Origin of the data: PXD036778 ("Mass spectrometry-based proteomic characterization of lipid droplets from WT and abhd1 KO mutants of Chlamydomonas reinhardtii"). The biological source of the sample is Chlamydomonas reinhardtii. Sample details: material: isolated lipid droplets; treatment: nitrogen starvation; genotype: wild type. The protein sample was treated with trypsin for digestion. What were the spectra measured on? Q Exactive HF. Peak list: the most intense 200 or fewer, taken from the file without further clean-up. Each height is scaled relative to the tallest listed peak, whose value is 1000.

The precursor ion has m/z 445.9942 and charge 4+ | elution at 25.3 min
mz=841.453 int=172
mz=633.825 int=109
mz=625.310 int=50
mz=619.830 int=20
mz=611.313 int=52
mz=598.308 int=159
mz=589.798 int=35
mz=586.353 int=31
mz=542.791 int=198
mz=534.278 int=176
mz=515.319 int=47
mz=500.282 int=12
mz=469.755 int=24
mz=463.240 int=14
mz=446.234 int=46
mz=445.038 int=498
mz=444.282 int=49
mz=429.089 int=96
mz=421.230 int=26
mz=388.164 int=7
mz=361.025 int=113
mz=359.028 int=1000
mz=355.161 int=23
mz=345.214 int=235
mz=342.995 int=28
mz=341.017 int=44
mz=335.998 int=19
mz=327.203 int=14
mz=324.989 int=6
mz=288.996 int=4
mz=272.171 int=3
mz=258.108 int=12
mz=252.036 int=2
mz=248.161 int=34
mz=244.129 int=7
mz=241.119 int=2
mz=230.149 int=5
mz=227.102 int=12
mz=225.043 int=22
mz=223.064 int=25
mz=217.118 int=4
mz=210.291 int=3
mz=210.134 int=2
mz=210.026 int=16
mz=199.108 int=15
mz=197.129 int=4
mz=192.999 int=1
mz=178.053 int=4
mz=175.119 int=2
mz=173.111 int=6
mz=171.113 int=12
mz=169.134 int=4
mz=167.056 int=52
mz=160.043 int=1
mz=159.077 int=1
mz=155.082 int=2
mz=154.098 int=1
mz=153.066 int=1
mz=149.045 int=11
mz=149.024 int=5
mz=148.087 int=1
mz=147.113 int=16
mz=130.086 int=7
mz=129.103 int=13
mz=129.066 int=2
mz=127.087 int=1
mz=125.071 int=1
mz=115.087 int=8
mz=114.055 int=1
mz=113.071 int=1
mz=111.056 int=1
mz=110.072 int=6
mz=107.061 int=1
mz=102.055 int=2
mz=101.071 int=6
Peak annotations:
imm Q: 101.071
imm E: 102.055
a2: 115.087
b2-18: 125.071
y1-18: 129.103
y1-17: 130.086
y1: 147.113
y3(2+): 173.111
y2-18: 230.149
y2: 248.161
b3: 258.108
y3-18: 327.203
y3: 345.214
internal PEQ: 355.161
b8(2+): 421.230
y4: 444.282
b9(2+): 469.755
y5: 515.319
b10(2+): 534.278
y6: 586.353
b11-17(2+): 589.798
b11(2+): 598.308
b12-17(2+): 625.310
b12(2+): 633.825
b8: 841.453
Best hit: AADAKRVEPEQAAVPTK
Confidence: 0.99
Mods: none | Theoretical neutral mass: 1779.9479 Da | Precursor error: -0.1 ppm | Intensity explained: 35% | Backbone bonds with an ion: 10 of 16 | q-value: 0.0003